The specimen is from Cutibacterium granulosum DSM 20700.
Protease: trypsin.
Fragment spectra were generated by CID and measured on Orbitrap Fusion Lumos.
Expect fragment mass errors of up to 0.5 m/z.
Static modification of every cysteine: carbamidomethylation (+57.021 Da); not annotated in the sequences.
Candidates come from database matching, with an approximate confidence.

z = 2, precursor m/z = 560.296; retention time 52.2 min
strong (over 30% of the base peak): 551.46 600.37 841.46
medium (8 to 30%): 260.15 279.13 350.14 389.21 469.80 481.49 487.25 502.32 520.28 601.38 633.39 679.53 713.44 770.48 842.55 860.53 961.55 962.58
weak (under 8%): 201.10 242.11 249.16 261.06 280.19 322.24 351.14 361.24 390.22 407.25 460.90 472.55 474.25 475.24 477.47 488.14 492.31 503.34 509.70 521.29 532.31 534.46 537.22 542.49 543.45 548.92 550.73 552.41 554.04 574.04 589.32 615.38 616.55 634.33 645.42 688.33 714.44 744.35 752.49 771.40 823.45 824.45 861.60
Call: SATFILHAPY
Estimated confidence: confident
Close rivals: none
Modifications: none
Formula: C54H78N12O14
Theoretical neutral mass: 1118.5760 Da
Intensity explained: 84%
Bonds covered: 8 of 9
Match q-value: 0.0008
Protein: Peptide chain release factor 2 (prfB, A0A9X5LTY6)
Observed mass: 1118.577 Da
Termini: one end was not made by the enzyme
Order not fixed by the main ion series: S1-A2
Peaks accounted for: 242.11 [b3-H2O] | 260.15 [b3] | 279.13 [y2] | 350.14 [y3] | 351.14 [y3 13C] | 389.21 [b4-H2O] | 407.25 [b4] | 469.80 [b9++] | 481.49 [y8++] | 487.25 [y4] | 488.14 [y4 13C] | 492.31 [a5] | 502.32 [b5-H2O] | 503.34 [b5-H2O 13C] | 520.28 [b5] | 521.29 [b5 13C] | 551.46 [prec-H2O++] | 600.37 [y5] | 601.38 [y5 13C] | 615.38 [b6-H2O] | 616.55 [b6-H2O 13C] | 633.39 [b6] | 634.33 [b6 13C] | 713.44 [y6] | 714.44 [y6 13C] | 752.49 [b7-H2O] | 770.48 [b7] | 771.40 [b7 13C] | 823.45 [b8-H2O] | 841.46 [b8] | 842.55 [b8 13C] | 860.53 [y7] | 861.60 [y7 13C] | 961.55 [y8] | 962.58 [y8 13C]